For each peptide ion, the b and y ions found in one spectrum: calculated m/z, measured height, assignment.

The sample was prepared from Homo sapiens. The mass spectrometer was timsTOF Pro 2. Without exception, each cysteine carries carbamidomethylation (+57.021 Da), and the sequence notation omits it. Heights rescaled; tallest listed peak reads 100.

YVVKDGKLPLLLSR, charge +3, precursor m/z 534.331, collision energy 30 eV
263.139 71 b2
349.732 100 y6^2
375.235 63 y3
406.274 67 y7^2
452.269 77 b8^2
488.319 72 y4
500.795 50 b9^2
556.345 46 y10^2
601.403 65 y5
605.329 46 b5
620.393 100 y11^2
669.927 40 y12^2
670.421 64 b12^2
698.456 89 y6
719.461 61 y13^2
790.446 98 b7
811.540 34 y7
903.530 46 b8
939.635 69 y8
996.656 70 y9
1111.683 75 y10

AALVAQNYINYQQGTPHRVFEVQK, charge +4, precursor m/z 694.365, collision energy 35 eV
256.166 39 b3
355.234 22 b4
374.240 41 y3
375.213 25 y6^2
426.271 35 b5
503.282 26 y4
554.330 27 b6
570.320 48 y9^2
620.844 19 y10^2
649.354 35 y11^2
650.351 38 y5
668.373 31 b7
713.383 35 y12^2
777.413 39 y13^2
831.436 21 b8
858.944 42 y14^2
905.520 31 y7
915.966 100 y15^2
944.520 21 b9
972.508 56 y16^2
1042.579 19 y8
1054.040 33 y17^2
1058.563 31 b10
1111.061 50 y18^2
1139.632 31 y9
1175.090 38 y19^2
1210.609 47 y20^2
1221.626 4 b11
1297.701 26 y11
1425.760 26 y12

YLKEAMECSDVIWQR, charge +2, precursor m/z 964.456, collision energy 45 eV
303.178 100 y2
405.250 94 b3
489.257 90 y3
534.292 56 b4
602.341 78 y4
605.329 68 b5
736.370 70 b6
816.436 65 y6
865.412 46 b7
903.468 64 y7
1025.443 40 b8
1063.499 52 y8
1112.475 49 b9
1192.542 62 y9
1326.570 54 b11
1394.619 23 y11
1439.655 31 b12
1523.662 54 y12

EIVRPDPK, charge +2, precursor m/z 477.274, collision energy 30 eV
243.134 71 b2
244.166 80 y2
342.202 20 b3
359.193 31 y3
456.245 33 y4
498.303 21 b4
595.356 17 b5
612.346 8 y5
710.383 100 b6
711.415 36 y6
807.436 35 b7
824.499 20 y7

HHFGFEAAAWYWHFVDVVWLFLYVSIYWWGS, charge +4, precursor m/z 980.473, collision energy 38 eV
349.151 64 y3
535.230 100 y4
698.293 45 y5
755.326 7 b6
820.863 45 b13^2
1100.513 69 b18^2
1193.553 17 b19^2
1250.095 45 b20^2
1323.629 56 b21^2
1511.237 58 b24^2

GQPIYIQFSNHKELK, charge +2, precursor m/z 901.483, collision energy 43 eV
260.197 82 y2
283.140 53 b3
389.239 44 y3
396.224 100 b4
517.334 17 y4
559.287 84 b5
654.393 58 y5
672.372 31 b6
800.430 51 b7
855.468 47 y7
1002.537 6 y8
1130.595 34 y9
1243.679 51 y10
1406.743 32 y11

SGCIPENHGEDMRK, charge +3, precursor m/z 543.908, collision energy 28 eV
305.091 33 b3
493.727 22 y8^2
558.249 29 y9^2
598.735 21 b11^2
606.775 100 y10^2
663.317 28 y11^2
664.256 25 b12^2
735.345 18 y6
743.332 22 y12^2
872.404 18 y7
1115.490 10 y9

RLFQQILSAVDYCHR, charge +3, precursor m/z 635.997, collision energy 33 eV
337.193 7 b5^2
375.653 75 y5^2
450.277 25 b7^2
460.706 47 y7^2
472.209 30 y3
545.319 16 b4
560.764 72 y9^2
635.272 67 y4
673.378 100 b5
750.299 40 y5
786.462 65 b6
849.367 31 y6
899.546 25 b7
920.404 63 y7
986.578 16 b8
1007.436 54 y8
1057.615 52 b9
1120.520 36 y9
1271.711 48 b11

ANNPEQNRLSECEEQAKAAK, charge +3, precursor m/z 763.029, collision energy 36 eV
218.150 35 y2
300.130 73 b3
517.750 69 y9^2
562.776 75 b10^2
582.272 71 y10^2
616.378 53 y6
654.284 54 b6
707.312 61 b12^2
745.420 74 y7
817.402 64 y14^2
874.463 52 y8
881.431 67 y15^2
935.903 72 b16^2
994.479 93 y17^2
1034.494 100 y9
1035.469 94 b18^2
1037.512 37 b9
1051.500 51 y18^2
1070.987 69 b19^2
1124.544 55 b10
1163.536 41 y10
1250.568 21 y11
1253.587 28 b11

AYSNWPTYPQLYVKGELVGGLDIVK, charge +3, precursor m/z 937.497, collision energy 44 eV
322.140 100 b3
614.369 98 y12^2
622.262 61 b5
644.398 61 y6
701.419 27 y7
719.315 68 b6
745.435 79 y14^2
800.488 60 y8
820.362 54 b7
856.428 81 b14^2
866.006 61 y16^2
913.572 55 y9
914.533 91 y17^2
983.426 65 b8
996.064 74 y18^2
1046.588 45 y19^2
1055.536 60 b18^2
1095.115 76 y20^2
1099.636 40 y11
1188.154 62 y21^2
1245.176 45 y22^2
1484.684 40 b12